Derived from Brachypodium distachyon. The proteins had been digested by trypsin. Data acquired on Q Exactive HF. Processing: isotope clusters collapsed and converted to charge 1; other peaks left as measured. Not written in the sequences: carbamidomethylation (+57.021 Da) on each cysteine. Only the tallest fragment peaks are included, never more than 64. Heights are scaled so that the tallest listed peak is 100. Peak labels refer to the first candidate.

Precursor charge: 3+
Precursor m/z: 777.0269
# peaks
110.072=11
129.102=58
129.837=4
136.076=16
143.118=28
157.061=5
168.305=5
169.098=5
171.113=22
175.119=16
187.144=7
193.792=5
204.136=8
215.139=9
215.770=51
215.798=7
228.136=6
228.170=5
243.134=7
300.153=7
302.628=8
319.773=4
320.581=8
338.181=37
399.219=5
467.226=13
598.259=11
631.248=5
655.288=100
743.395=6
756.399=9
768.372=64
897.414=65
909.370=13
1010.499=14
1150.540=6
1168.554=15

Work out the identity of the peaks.
655.29	y5
897.41	y7
768.37	y6
338.18	y2
143.12	a2
171.11	b2
175.12	y1
136.08	immonium Y
1010.50	y8
467.23	y3
215.14	int(TL)
300.15	int(EIG)
243.13	int(LE)
187.14	int(TL-CO)
228.17	int(VK)

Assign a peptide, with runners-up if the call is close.
GLVKDGADM(+15.99)EEGTLEIGMEYR (very strong, 99%)

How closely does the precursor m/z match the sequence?
The deviation from the calculated m/z of 777.0277 is -1.1 ppm.

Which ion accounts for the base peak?
m/z: 655.288 | Ion: y5 | Description: the last 5 residues (GMEYR), charge 1+

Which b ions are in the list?
b2.

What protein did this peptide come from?
Vacuolar proton pump subunit B (LOC100835507, I1GXV6), residues 2 to 22.